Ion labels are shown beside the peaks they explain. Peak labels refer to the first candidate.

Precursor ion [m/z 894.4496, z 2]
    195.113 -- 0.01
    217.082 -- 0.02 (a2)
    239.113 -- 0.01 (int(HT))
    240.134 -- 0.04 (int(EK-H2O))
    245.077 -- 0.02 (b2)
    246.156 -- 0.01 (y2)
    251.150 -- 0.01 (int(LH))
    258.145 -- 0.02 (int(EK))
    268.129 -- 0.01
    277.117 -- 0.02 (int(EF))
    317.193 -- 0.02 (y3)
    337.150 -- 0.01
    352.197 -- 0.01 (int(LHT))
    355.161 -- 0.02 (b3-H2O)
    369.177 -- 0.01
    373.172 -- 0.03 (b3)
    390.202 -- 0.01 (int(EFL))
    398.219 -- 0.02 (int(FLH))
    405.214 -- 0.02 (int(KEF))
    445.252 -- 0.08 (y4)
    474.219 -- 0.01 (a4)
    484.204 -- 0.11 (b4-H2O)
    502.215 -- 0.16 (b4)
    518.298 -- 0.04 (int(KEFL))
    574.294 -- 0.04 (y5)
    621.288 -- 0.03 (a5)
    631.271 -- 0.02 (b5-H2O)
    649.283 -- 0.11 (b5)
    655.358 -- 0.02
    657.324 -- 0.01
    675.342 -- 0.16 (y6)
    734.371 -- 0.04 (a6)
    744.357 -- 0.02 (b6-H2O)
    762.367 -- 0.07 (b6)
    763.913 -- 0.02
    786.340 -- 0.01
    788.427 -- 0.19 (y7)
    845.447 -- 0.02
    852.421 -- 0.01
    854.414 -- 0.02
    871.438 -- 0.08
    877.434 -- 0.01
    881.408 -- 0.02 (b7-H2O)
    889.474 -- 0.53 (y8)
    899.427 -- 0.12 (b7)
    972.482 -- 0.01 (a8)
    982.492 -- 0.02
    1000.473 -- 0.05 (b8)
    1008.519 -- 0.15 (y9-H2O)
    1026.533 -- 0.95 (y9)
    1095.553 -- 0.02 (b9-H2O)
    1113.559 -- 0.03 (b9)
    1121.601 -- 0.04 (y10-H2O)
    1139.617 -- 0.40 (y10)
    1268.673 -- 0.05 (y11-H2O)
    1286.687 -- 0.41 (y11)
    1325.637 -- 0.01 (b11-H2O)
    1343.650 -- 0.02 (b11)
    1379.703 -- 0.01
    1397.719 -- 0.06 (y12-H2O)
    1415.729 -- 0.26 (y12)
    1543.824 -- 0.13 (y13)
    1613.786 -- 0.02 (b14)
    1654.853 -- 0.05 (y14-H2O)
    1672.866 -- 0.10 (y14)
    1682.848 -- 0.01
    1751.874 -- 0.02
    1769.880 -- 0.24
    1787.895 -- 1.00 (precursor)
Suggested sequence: DEKEFLHTITEQAAR, probability 0.99
PTMs: none
Elemental formula: C77H122N22O27
Calculated monoisotopic mass: 1786.8850 Da
Error: -0.2 ppm
Matched intensity: 91%
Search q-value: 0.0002
Protein: Nucleoporin NIC96 (NIC96, P34077)

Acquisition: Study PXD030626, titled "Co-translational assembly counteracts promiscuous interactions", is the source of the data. The biological source of the sample is Saccharomyces cerevisiae. Experimental condition: material: affinity pull-down eluate. enzyme=trypsin. What were the spectra measured on? Orbitrap Fusion Lumos. The software merged each recognised isotope cluster into one peak at charge 1.